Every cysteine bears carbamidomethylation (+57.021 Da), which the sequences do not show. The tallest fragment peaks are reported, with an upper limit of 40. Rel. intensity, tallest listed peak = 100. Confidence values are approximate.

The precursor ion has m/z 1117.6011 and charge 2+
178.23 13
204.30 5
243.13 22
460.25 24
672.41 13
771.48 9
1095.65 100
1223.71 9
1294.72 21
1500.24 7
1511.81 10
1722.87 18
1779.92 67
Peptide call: ELIVGPNGCAQPQVVIVSPTR
P(correct): 0.99
Modifications: only the fixed ones
Elemental formula: C97H164N28O30S
Calculated monoisotopic mass: 2233.1889 Da
Mass error: -0.6 ppm
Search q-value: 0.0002
Source protein: RNA helicase (LOC113495046, A0A7E5VM76)
Position in protein: 250-270
Labelled peaks: 243.13 b2, 460.25 y4, 672.41 y6, 771.48 y7, 1095.65 y10, 1223.71 y11, 1294.72 y12, 1511.81 y14, 1722.87 y16, 1779.92 y17

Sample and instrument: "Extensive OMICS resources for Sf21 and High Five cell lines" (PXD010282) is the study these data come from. Species in the dataset: Spodoptera frugiperda and Trichoplusia ni. Conditions of this sample: strain: High Five; material: cells; extract: tryptic peptides, high pH reversed-phase prefractionated; method: MaxQuant Andromeda peak list, HCD FTMS. Digestion protease: trypsin. The peak lists were processed by MaxQuant, which moves fragments of known charge to their 1+ m/z.